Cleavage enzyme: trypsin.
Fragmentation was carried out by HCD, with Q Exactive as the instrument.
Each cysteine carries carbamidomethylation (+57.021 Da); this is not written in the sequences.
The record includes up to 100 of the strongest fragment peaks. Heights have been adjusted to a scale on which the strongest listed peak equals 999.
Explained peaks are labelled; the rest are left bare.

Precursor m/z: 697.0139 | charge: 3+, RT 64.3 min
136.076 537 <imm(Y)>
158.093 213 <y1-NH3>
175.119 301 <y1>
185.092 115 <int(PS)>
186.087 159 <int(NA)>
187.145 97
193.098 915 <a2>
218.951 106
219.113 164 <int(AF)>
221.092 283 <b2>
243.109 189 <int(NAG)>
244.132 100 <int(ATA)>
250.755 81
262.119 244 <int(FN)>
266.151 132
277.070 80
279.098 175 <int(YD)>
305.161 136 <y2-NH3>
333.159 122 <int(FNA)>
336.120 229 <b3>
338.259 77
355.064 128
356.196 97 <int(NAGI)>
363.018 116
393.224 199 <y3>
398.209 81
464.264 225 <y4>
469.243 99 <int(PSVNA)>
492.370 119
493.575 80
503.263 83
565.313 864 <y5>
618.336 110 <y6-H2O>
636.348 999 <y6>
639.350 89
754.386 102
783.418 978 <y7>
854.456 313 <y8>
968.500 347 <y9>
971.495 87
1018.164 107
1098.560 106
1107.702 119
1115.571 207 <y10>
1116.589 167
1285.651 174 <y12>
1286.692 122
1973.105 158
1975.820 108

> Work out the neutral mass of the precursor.
Evaluating 3 × (m/z − 1.00728) gives 2088.020 Da.

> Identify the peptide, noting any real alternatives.
  GYDPSVNAGIFNAFATAAFR: firm

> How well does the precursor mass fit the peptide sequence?
The expected m/z is 697.0094, making the error +6.4 ppm.

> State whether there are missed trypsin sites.
None present.

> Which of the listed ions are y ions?
y1, y3, y4, y5, y6, y7, y8, y9, y10 and y12.

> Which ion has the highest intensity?
What appears at m/z 636.348 is y6, namely the last 6 residues (ATAAFR), charge 1+.